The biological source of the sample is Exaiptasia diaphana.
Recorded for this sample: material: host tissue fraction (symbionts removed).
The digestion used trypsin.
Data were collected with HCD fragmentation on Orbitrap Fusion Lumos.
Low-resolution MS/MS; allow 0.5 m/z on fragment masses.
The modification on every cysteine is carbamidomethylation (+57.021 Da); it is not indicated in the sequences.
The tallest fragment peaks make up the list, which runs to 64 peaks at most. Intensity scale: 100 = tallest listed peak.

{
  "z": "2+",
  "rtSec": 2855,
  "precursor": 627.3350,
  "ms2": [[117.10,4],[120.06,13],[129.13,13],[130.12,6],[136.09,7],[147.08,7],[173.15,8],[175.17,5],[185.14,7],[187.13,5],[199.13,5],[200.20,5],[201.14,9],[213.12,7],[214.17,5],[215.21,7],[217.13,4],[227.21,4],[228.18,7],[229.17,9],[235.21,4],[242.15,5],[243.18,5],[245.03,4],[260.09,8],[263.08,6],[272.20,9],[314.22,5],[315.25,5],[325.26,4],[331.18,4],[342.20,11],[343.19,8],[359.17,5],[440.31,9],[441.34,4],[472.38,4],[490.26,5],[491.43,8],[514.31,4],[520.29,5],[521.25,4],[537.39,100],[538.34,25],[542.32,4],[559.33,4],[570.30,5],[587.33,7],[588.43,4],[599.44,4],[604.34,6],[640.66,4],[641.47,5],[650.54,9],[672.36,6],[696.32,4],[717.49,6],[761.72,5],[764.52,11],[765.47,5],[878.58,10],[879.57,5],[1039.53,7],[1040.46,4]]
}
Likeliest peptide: FDLNNIPPAPR
Reliability: 99%
Not ruled out: -
Molecular formula: C57H88N16O16; Explained intensity: 46%
Fragment assignments: 175.17 = y1, 235.21 = a2, 263.08 = b2, 272.20 = y2, 325.26 = y3-18, 440.31 = y4, 472.38 = b4-18, 490.26 = b4, 537.39 = y5, 538.34 = y5+i, 587.33 = b5-17, 604.34 = b5, 650.54 = y6, 717.49 = b6, 764.52 = y7, 765.47 = y7+i, 878.58 = y8, 879.57 = y8+i